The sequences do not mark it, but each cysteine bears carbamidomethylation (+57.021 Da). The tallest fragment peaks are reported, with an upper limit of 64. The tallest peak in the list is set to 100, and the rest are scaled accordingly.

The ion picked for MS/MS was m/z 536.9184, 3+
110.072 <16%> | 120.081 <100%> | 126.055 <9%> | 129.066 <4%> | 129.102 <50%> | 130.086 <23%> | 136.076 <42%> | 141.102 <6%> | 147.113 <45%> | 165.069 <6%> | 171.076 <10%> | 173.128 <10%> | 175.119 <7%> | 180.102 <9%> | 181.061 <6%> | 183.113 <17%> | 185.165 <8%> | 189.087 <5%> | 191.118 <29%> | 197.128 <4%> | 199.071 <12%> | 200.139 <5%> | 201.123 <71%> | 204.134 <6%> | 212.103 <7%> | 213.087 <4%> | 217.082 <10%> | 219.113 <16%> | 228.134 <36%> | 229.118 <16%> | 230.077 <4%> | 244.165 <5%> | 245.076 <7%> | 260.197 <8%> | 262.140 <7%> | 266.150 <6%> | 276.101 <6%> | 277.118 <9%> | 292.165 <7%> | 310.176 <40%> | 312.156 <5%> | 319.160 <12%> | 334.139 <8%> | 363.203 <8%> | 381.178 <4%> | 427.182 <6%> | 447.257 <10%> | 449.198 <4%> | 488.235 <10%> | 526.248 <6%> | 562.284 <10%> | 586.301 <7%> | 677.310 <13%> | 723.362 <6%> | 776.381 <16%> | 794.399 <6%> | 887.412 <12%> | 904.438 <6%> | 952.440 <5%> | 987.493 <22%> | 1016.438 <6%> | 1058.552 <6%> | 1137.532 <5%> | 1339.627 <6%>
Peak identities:
* 147.113 = y1
* 262.140 = y2
* 319.160 = y3
* 447.257 = y4
* 562.284 = y5
* 677.310 = y6
* 776.381 = y7
* 904.438 = y8
* 217.082 = b2
* 129.102 = y1-H2O
* 130.086 = y1-NH3
* 887.412 = y8-NH3
* 199.071 = b2-H2O
* 312.156 = b3-H2O
* 427.182 = b4-H2O
* 189.087 = a2
Proposed peptide: ESLDIM[+15.9949]QVDDKGDK (very high)
Theoretical neutral mass: 1607.7349 Da | Precursor mass error: -0.9 ppm | Matched intensity: 27% | Neutral mass: 1607.733 Da | Stretches of unproven order: E1-S2, L3-M6

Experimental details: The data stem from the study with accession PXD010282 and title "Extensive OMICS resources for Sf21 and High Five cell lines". Species listed for the study: Spodoptera frugiperda and Trichoplusia ni. Sample conditions: strain: Sf21; material: cells; extract: tryptic peptides, high pH reversed-phase prefractionated; method: MaxQuant Andromeda peak list, HCD FTMS. The enzyme used for digestion was trypsin. The peak lists were processed by MaxQuant, which moves fragments of known charge to their 1+ m/z.